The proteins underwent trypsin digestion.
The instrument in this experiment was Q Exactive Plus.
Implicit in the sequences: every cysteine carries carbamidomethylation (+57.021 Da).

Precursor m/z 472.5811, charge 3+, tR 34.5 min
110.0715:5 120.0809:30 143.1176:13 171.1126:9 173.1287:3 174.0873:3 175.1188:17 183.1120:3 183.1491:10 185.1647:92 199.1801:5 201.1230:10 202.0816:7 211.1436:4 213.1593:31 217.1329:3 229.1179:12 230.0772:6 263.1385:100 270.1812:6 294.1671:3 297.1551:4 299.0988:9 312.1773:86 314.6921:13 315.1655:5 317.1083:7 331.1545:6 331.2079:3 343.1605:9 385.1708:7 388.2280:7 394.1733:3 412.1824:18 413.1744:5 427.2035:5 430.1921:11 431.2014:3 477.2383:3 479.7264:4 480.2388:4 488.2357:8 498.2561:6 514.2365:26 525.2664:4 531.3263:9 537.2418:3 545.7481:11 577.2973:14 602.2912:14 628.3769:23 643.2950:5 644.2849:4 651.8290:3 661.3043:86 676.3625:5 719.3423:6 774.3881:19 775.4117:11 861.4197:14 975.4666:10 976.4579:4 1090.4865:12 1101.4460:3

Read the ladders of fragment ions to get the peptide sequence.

The precursor sits at m/z 472.5811 with charge 3+, so the neutral mass is 1414.721 Da.

y series | from C-terminus | start H2O + H+ (19.018):
y1 175.1188: +156.1010 = R
y2 312.1773: +137.0585 = H
y3 427.2035: +115.0262 = D
y4 514.2365: +87.0330 = S
y5 661.3043: +147.0678 = F
y6 774.3881: +113.0838 = L/I
y7 861.4197: +87.0316 = S
y8 975.4666: +114.0469 = N
y9 1090.4865: +115.0199 = D
Step from the last y ion to MH+: 325.24 = an open gap

Combined: [325.24 Da]DNSLFSDHR. These steps give only the mass of each gap. Read L as L or I.

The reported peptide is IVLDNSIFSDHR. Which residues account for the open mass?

IVL accounts for the 325.24 gap (calc. 325.237).
Its calculated mass is 1414.720 Da, and the precursor gives 1414.721.

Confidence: confident
What each peak is: y1 +R (175.12), y2 +H (312.18), y3 +D (427.20), y4 +S (514.24), y5 +F (661.30), y5(2+) (331.15), y6 +I (774.39), y7 +S (861.42), y8 +N (975.47), y8(2+) (488.24), y9 +D (1090.49), y9(2+) (545.75), y10(2+) +L (602.29), y11(2+) +V (651.83), b2 +IV (213.16), y2-H2O (294.17), y5-H2O (643.30), y8-NH3(2+) (479.73), a2 (185.16), int SI-CO (173.13), int NS-CO (174.09), int SI-H2O (183.11), int SI (201.12), int NS (202.08), int LD (229.12), int DN (230.08), int NSI-H2O (297.16), int DNS-H2O (299.10), int NSI (315.17), int DNS (317.11), int LDN (343.16), int LDNS (430.19), Imm-H (110.07), Imm-F (120.08)